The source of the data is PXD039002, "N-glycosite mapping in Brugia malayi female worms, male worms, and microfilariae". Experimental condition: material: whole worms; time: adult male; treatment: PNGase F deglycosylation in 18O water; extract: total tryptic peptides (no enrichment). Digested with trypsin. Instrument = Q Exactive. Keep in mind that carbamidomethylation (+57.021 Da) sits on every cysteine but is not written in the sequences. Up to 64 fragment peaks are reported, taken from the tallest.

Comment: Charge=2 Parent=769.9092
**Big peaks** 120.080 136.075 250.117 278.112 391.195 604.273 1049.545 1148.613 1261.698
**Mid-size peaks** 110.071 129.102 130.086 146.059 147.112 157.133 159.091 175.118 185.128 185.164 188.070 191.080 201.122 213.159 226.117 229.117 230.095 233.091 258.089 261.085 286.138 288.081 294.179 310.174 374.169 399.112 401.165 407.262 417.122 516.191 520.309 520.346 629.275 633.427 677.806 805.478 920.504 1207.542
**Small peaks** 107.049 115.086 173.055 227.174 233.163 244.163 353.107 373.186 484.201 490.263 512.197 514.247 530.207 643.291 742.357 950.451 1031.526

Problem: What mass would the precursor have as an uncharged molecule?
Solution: First m/z − 1.00728, then × 2: 1537.804 Da.

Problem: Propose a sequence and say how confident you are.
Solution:
* NYIVEDGDIILFK [99%]

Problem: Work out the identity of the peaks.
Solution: 120.08 imm. F, 129.10 y1-H2O, 130.09 y1-NH3, 136.08 imm. Y, 147.11 y1, 173.06 internal DG, 185.16 internal IV-CO, 201.12 internal VE-CO, 213.16 internal IV, 227.17 internal II, 229.12 internal VE, 250.12 a2, 261.09 b2-NH3, 278.11 b2, 286.14 internal GDI, 288.08 internal DGD, 294.18 y2, 373.19 b3-H2O, 374.17 b3-NH3, 391.20 b3, 401.17 internal VEDG, 407.26 y3, 417.12 internal EDGD, 490.26 b4, 520.35 y4, 633.43 y5, 805.48 y7, 920.50 y8, 1031.53 y9-H2O, 1049.55 y9, 1148.61 y10, 1261.70 y11